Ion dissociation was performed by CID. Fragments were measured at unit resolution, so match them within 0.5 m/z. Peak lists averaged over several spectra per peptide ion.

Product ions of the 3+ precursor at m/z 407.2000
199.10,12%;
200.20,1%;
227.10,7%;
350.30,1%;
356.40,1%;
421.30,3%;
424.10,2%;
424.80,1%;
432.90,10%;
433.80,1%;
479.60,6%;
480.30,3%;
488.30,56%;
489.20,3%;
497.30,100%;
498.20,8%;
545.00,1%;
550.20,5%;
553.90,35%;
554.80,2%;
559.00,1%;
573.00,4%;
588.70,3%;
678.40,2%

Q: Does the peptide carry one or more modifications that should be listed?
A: No reportable modification.

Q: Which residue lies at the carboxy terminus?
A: That is glycine (G).

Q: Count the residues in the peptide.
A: Residues: 10.

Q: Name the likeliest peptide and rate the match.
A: LLEWQEAHHG [0.99]

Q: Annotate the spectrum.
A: 199.10 -> a2 | 421.30 -> y4 | 432.90 -> y7++ | 488.30 -> y8-H2O++ | 497.30 -> y8++ | 550.20 -> y5 | 553.90 -> y9++ | 573.00 -> b9++ | 678.40 -> y6